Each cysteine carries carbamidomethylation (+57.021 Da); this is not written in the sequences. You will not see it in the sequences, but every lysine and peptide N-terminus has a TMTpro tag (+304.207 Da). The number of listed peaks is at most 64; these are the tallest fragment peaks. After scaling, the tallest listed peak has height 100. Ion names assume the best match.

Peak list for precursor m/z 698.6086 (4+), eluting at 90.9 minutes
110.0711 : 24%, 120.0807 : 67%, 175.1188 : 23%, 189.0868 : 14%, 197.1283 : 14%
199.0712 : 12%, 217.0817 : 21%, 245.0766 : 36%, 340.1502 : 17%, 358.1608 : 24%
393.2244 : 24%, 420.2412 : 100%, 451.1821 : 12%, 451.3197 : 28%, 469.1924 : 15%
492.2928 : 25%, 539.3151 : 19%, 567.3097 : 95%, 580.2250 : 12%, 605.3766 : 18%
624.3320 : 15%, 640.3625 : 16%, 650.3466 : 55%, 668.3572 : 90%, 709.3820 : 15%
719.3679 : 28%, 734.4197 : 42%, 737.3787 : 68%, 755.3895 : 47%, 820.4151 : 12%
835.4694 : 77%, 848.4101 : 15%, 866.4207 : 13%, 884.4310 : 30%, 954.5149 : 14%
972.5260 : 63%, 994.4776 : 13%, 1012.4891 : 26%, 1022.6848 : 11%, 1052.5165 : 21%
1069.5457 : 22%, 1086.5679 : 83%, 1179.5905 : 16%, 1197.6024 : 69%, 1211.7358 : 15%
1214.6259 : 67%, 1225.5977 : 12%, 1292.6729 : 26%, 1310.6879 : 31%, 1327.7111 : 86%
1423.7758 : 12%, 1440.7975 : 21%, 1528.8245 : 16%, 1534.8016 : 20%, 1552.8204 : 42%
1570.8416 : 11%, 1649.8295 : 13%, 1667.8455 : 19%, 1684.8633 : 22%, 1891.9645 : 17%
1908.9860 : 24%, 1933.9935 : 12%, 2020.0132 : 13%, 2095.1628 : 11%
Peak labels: no assignments
Peptide call: unassigned
Observed mass: 2790.405 Da

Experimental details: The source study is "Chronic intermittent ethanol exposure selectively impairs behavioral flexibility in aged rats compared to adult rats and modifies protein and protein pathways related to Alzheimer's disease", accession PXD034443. This sample is of Rattus norvegicus origin. Experimental condition: material: hippocampus; time: aged (70 weeks old at start); tmt mix: ethanol gavage and water gavage rats; fraction: 21. Enzyme used for proteolysis: trypsin. Mass spectrometer used: Q Exactive HF.